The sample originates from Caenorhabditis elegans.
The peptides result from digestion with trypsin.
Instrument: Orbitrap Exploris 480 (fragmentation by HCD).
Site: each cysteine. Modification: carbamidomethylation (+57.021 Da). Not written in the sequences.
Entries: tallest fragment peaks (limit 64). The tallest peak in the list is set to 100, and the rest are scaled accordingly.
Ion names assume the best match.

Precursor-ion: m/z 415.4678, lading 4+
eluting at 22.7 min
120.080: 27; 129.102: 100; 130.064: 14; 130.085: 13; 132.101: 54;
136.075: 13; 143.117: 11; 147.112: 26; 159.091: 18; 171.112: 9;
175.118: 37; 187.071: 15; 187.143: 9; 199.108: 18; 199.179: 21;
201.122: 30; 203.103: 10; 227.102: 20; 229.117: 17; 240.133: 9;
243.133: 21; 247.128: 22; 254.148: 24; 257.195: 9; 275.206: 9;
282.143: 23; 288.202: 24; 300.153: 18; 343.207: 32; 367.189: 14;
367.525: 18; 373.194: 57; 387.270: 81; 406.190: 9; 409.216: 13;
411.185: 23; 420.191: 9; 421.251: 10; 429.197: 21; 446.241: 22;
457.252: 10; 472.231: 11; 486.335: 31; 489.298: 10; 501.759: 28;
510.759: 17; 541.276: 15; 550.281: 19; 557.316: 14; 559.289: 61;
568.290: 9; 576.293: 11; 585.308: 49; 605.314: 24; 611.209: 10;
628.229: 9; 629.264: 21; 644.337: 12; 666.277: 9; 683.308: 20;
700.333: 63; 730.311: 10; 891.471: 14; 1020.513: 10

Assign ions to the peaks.
147.112: y1 +K
275.206: y2 +K
891.471: y7
446.241: y7 2+
1020.513: y8 +E
510.759: y8 2+
559.289: y9 2+ +P
373.194: y9 3+
187.071: b2 +EG
300.153: b3 +L
429.197: b4 +E
129.102: y1-H2O
130.085: y1-NH3
257.195: y2-H2O
501.759: y8-H2O 2+
550.281: y9-H2O 2+
282.143: b3-H2O
411.185: b4-H2O

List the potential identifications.
EGLELPETEEEKKK
Probability: 99%

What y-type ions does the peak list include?
y1, y2, y7, y8 and y9.

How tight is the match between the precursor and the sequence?
Computed m/z 415.4675, giving +0.6 ppm error.

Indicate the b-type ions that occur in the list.
b2, b3 and b4.